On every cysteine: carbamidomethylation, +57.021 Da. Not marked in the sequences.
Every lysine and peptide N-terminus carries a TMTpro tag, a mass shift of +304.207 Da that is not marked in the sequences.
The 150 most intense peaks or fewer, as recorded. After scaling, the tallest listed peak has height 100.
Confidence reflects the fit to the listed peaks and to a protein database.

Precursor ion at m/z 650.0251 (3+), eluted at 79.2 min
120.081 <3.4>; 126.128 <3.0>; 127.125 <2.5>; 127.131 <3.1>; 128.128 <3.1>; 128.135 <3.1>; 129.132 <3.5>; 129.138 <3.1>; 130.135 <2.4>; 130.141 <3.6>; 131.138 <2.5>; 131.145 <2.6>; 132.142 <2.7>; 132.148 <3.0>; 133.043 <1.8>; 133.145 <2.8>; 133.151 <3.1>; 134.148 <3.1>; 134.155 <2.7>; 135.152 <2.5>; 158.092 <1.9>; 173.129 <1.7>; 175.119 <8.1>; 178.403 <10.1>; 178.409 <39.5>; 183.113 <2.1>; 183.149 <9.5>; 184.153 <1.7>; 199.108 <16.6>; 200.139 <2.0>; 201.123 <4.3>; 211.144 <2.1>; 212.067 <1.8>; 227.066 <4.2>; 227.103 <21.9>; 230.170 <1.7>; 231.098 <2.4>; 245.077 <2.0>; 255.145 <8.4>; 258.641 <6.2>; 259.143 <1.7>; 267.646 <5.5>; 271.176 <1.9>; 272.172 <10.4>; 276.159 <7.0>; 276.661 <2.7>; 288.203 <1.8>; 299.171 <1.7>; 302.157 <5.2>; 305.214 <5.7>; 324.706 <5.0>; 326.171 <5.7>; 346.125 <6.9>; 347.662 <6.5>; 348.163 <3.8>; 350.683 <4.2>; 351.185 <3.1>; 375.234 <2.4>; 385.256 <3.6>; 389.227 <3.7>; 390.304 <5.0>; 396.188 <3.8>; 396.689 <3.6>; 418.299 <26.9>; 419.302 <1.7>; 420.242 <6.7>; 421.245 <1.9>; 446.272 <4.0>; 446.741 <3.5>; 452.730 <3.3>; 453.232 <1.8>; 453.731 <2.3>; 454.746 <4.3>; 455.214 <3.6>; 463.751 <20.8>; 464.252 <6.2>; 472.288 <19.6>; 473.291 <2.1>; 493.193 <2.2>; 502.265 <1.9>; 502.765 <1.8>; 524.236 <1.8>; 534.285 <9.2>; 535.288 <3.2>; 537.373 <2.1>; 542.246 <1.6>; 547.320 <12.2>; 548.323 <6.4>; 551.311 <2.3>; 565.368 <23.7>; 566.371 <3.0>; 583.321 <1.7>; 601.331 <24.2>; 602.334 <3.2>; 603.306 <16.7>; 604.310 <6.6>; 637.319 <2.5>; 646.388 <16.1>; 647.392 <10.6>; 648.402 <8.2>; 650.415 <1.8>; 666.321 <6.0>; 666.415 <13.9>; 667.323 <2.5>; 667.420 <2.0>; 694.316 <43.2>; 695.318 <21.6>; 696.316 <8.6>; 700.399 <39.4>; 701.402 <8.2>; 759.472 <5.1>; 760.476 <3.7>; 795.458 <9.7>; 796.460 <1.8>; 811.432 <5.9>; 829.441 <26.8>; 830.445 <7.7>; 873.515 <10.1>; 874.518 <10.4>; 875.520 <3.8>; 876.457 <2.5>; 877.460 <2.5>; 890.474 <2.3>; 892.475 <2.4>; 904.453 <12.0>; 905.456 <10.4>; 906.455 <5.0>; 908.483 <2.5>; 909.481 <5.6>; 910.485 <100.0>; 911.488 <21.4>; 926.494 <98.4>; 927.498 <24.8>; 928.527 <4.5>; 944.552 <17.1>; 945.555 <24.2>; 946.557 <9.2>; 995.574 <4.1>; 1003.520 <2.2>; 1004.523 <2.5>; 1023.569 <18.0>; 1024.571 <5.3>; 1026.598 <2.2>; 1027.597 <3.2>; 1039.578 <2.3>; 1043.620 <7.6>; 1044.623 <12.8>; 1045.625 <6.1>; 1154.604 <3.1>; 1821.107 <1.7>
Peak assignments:
175.12  y1
288.20  y2
375.23  y3
446.27  y4
547.32  y5
646.39  y6
759.47  y7
873.52  y8
944.55  y9
1043.62  y10
420.24  b1
534.29  b2
694.32  b3
904.45  b5
1003.52  b6
158.09  y1-NH3
271.18  y2-NH3
1026.60  y10-NH3
666.32  a3
876.46  a5
133.04  immonium C(cam)
305.21  whole tag
126.13  tag reporter
127.13  tag reporter
127.13  tag reporter
128.13  tag reporter
128.14  tag reporter
129.13  tag reporter
129.14  tag reporter
130.14  tag reporter
130.14  tag reporter
131.14  tag reporter
131.15  tag reporter
132.14  tag reporter
132.15  tag reporter
133.15  tag reporter
133.15  tag reporter
134.15  tag reporter
134.16  tag reporter
135.15  tag reporter
421.25  b1 iso1
535.29  b2 iso1
548.32  y5 iso1
647.39  y6 iso1
667.32  a3 iso1
695.32  b3 iso1
696.32  b3 iso2
760.48  y7 iso1
874.52  y8 iso1
875.52  y8 iso2
877.46  a5 iso1
905.46  b5 iso1
906.46  b5 iso2
945.56  y9 iso1
946.56  y9 iso2
1004.52  b6 iso1
1027.60  y10-NH3 iso1
1044.62  y10 iso1
1045.63  y10 iso2
ID: DNCPLVANLVTASLR via the M+1 peak (0.90)
Modified residues: only the fixed ones; Explained intensity: 31%; From protein: DNA polymerase delta catalytic subunit (POLD1, P28340); Precursor neutral mass: 1947.053 Da (M+1 peak)

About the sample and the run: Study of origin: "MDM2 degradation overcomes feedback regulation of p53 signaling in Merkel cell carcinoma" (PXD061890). Source organism: Homo sapiens. The proteins were cleaved with trypsin. The fragmentation method was HCD, and the measurements were made on Orbitrap Fusion Lumos.